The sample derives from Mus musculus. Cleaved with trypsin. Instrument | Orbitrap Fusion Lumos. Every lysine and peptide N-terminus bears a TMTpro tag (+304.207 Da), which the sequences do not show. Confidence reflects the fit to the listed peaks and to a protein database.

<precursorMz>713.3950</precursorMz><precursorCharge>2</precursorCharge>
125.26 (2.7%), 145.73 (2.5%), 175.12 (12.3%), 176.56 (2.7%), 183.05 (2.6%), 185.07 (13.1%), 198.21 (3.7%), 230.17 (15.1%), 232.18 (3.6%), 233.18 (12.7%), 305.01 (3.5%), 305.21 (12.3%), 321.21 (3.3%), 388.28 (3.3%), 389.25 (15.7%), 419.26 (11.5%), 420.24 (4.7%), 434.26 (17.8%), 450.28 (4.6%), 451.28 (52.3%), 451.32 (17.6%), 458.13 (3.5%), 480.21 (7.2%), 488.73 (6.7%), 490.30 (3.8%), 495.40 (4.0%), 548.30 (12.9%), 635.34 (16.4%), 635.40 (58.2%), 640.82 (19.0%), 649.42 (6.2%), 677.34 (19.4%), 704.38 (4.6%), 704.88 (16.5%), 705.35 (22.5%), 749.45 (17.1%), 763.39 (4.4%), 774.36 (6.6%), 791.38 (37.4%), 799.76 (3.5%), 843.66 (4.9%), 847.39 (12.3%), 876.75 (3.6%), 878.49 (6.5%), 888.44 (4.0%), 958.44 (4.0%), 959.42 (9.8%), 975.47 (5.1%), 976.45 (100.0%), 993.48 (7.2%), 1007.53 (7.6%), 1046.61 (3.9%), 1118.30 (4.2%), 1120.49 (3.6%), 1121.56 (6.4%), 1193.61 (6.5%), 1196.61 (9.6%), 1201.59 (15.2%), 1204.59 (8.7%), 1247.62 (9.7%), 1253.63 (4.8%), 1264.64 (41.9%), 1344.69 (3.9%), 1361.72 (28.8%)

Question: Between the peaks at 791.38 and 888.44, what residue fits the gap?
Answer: Observed 97.06, residue mass 97.05, matched to proline (P).

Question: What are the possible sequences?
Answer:
* NEENPSK: 0.99

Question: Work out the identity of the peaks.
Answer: 635.40 [y3]; 791.38 [b4]; 677.34 [b3]; 451.32 [y1]; 749.45 [y4]; 704.88 [parent-17^2]; 548.30 [b2]; 305.21 [tag ion]; 419.26 [b1]; 1007.53 [y6]; 774.36 [b4-17]; 878.49 [y5]; 975.47 [b6]; 704.38 [parent-18^2]; 763.39 [a4]; 888.44 [b5]; 958.44 [b6-17]